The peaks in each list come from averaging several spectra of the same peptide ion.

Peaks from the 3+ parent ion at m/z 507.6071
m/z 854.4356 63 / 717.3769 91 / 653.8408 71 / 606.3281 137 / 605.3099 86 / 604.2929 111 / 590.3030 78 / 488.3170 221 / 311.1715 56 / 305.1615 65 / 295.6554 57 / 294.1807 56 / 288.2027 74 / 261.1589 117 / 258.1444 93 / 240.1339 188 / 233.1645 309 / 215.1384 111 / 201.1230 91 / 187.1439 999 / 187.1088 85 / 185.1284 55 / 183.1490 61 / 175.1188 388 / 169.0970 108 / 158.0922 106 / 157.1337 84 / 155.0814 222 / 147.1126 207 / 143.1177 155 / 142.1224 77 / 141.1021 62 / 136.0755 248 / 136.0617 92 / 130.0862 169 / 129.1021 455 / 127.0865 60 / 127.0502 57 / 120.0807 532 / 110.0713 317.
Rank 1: TIPGINAHLAEQEK
Reliability: probable
Runners-up: nothing close
Molecular formula: C66H109N19O22
Calculated mass: 1519.7995 Da
Intensity explained: 44%
Peak labels: 110.0713: imm H; 129.1021: y1-H2O; 130.0862: y1-NH3; 147.1126: y1; 187.1439: a2; 215.1384: b2; 258.1444: y2-H2O; 294.1807: b3-H2O; 590.3030: int PGINAH; 604.2929: y5; 605.3099: y11²⁺; 653.8408: y12²⁺; 717.3769: y6; 854.4356: y7

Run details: Source species: Escherichia coli. Spectra were acquired by HCD fragmentation.